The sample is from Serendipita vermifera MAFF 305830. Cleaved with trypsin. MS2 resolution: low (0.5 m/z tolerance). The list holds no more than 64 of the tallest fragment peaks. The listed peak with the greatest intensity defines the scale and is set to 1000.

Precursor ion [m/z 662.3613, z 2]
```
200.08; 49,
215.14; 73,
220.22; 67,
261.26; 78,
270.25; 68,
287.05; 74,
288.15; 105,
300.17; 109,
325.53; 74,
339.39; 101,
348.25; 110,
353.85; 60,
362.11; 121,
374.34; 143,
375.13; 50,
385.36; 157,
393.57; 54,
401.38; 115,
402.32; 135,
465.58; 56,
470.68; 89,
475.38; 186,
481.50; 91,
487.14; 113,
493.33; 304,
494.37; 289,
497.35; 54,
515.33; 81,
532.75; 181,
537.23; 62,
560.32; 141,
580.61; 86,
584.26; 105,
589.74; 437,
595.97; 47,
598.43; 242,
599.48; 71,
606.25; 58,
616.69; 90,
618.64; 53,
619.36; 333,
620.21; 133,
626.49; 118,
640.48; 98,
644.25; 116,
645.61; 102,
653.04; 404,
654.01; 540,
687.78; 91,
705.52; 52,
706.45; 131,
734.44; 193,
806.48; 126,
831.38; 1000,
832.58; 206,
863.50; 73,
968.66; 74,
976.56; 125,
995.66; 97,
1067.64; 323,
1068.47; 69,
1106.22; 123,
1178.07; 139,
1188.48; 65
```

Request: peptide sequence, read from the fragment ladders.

The precursor at m/z 662.3613 with charge 2+ has a neutral mass of 1322.708 Da.

y series | from C-terminus | start H2O + H+ (19.018):
y2 261.26: +242.24 = possibly E + L/I, or K/Q + N
y3 348.25: +86.99 = S
y? 619.36: +271.11 = possibly D + R
y? 734.44: +115.08 = D
y? 831.38: +96.94 = P
y? 968.66: +137.28 = H
y? 1067.64: +98.98 = V
Delta (MH+ - last y): 256.08 = possibly K/Q + K/Q

b ladder, starting at 1.007 for a proton, read from the N-terminus:
b? 493.33: +492.32 = unidentified residues
b? 705.52: +212.19 = possibly D + P, or L/I + V
b? 806.48: +100.96 = T
b? 863.50: +57.02 = G
b? 976.56: +113.06 = L/I
Mass difference, last b ion to MH+ minus H2O: 329.14 = unidentified residues

From these steps alone: (256.08 Da)VHPDTGLS(242.24 Da). Any L could be I.

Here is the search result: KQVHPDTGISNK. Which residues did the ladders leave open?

KQ weighs 256.154, for the gap of 256.08.
NK weighs 242.138, for the gap of 242.24.
Calculated mass 1322.694 Da; observed 1322.708 Da.

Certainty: 99%
Peak annotations: 261.26: y2, 339.39: b3-NH3, 348.25: y3, 475.38: b4-H2O, 493.33: b4, 598.43: y11^2+, 619.36: y6, 620.21: y6 13C, 653.04: precursor-H2O^2+, 705.52: b6, 734.44: y7, 806.48: b7, 831.38: y8, 863.50: b8, 968.66: y9, 976.56: b9, 1067.64: y10, 1068.47: y10 13C